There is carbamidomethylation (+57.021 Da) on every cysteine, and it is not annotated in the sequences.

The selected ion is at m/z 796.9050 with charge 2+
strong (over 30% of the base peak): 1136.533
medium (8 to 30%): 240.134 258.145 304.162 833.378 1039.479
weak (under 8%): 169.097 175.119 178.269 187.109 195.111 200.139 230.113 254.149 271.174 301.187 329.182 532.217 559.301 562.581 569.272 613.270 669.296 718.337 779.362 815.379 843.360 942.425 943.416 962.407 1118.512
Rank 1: VSAAKPPVTEGHDER
How sure: 0.99
PTMs: none | Molecular formula: C67H109N21O24 | Explained intensity: 85%
Assigned peaks:
169.097	b2-H2O
175.119	y1
187.109	b2
195.111	PP internal
200.139	AK internal
230.113	SAA internal
240.134	b3-H2O
258.145	b3
301.187	a4
304.162	y2
329.182	b4
613.270	y5
843.360	y7
942.425	y8
1039.479	y9
1118.512	y10-H2O
1136.533	y10

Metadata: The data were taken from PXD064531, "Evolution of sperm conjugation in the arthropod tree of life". Enzyme used for proteolysis: trypsin. For these measurements the instrument was Orbitrap Fusion Lumos.